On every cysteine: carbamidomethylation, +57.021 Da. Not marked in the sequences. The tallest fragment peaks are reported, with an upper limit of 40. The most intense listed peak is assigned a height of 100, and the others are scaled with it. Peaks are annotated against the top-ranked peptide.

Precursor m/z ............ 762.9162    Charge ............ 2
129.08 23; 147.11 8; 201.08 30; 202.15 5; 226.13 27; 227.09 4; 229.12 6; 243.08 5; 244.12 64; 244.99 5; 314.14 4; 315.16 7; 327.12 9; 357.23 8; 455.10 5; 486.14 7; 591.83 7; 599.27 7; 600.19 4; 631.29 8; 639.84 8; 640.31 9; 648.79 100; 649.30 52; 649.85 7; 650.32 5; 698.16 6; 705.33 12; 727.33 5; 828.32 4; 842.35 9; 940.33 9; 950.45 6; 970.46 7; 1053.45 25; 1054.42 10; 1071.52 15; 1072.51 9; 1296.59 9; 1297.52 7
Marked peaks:
147.11	y1+ +K
244.12	y2+ +P
357.23	y3+ +L
486.14	y4+ +E
599.27	y5+ +L
842.35	y7+ +QD
970.46	y8+ +K
1071.52	y9+ +T
1296.59	y11+ +PQ
648.79	y11++
705.33	y12++ +I
229.12	b2+ +DI
129.08	y1-H2O+
226.13	y2-H2O+
1053.45	y9-H2O+
639.84	y11-H2O++
201.08	a2+
1054.42	y9-H2O+ isotope
1072.51	y9+ isotope
1297.52	y11+ isotope
Possible identities: {"DIPQTKQDLELPK": "99%"}
PTMs: none
Formula: C67H113N17O23
Theoretical neutral mass: 1523.8195 Da
Precursor mass error: -1.1 ppm
Bonds covered: 10 of 12
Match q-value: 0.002
From protein: Glycodelin (PAEP, P09466)
Protein positions: 20-32
Precursor neutral mass: 1523.818 Da

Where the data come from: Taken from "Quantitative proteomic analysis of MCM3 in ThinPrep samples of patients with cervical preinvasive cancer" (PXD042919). The sample originates from Homo sapiens. Sample conditions: material: cervical cytology cells (ThinPrep liquid-based sample); method: Orbitrap Fusion Lumos, DDA. The protease used was trypsin. Fragment masses are of low resolution, good to about 0.5 m/z.